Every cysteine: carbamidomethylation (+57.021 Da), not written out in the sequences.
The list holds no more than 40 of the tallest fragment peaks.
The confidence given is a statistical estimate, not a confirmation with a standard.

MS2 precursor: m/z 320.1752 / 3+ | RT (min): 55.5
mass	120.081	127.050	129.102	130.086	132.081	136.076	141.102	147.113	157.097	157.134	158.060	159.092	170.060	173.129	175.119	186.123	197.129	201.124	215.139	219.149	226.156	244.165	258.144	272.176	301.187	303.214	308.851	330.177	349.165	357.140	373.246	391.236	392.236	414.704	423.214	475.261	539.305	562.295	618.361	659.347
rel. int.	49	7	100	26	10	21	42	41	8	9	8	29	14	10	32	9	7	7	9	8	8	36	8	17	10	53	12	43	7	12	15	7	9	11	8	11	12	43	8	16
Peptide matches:
1) IWPSGDKR, very strong
PTMs: none
Elemental formula: C43H67N13O12
Theoretical neutral mass: 957.5032 Da
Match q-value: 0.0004
Organism: Stylophora pistillata
Measured neutral mass: 957.504 Da
Peak annotations: 175.119 y1, 303.214 y2, 475.261 y4, 562.295 y5, 659.347 y6, 330.177 y6++, 423.214 y7++, 414.704 y7-NH3++, 272.176 a2, 357.140 int PSGD, 159.092 imm(W)

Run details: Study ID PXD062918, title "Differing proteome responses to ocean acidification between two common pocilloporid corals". The specimen is from Stylophora pistillata. The study asks how two pocilloporid corals, Stylophora pistillata and Pocillopora damicornis, adjust their proteomes to ocean acidification. Colonies were kept for about two months in seawater at control (~480 ppm), moderate (~940 ppm) or high (~2800 ppm) pCO2, and whole-body tissue was analysed by label-free quantitative proteomics with three or more replicates per species and treatment. The sample: material: whole body tissue; treatment: seawater pCO2 ~480 ppm (control); time: 62 days; medium: seawater at 28 C; method: Q Exactive HF, label-free. The digesting enzyme was trypsin. Fragmented using HCD.